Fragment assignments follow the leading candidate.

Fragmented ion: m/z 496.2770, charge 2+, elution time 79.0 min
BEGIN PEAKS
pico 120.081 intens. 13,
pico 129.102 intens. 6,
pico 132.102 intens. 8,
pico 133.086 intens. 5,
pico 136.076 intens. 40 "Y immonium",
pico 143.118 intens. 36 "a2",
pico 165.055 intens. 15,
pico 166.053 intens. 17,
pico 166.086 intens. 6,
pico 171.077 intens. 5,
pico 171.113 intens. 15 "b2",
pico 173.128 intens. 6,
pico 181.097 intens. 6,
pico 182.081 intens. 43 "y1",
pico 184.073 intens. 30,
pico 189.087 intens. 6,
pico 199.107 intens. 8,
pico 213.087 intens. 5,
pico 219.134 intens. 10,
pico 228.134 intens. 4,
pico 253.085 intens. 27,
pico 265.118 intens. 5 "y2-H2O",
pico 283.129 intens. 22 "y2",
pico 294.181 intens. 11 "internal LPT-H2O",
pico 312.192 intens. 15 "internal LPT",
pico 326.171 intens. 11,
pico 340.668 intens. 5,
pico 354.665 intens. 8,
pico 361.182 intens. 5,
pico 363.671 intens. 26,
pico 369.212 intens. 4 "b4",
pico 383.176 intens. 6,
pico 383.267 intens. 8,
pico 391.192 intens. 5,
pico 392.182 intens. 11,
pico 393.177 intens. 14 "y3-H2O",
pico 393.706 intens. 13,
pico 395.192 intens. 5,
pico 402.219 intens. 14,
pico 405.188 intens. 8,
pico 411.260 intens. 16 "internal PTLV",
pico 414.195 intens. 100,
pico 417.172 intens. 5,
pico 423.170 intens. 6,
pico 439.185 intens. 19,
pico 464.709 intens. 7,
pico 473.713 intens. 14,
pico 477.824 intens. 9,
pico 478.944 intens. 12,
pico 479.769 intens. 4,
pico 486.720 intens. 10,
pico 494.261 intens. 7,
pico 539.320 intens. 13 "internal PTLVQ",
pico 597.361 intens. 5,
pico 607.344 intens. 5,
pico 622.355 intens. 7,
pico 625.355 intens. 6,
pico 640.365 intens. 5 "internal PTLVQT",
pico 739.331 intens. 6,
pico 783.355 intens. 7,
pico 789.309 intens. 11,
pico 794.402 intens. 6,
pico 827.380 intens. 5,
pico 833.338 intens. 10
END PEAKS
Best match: GLPTLVQTY (high, 98%)
PTMs: none
Elemental formula: C46H74N10O14
Precursor error: +0.9 ppm
Bond coverage: 4 of 8
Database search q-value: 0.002
From protein: Granulocyte colony-stimulating factor receptor (CSF3R, Q99062)
Residues: 719-727
Measured neutral mass: 990.539 Da
Residues whose order the peaks leave open: G1-L2, P3-T4, L5-Q7

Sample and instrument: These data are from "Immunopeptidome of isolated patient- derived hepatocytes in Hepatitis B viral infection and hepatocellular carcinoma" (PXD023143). In terms of species, the sample is from Homo sapiens. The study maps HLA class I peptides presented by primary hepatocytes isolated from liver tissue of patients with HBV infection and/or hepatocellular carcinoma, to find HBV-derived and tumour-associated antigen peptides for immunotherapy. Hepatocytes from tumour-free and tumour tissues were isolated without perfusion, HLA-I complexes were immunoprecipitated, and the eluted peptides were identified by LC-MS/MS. The sample: extract: HLA-I bound peptides (immunoprecipitation). The peptides went into the measurement without being digested by a protease. The mass spectrometer used was Orbitrap Fusion Lumos, with HCD as the fragmentation method.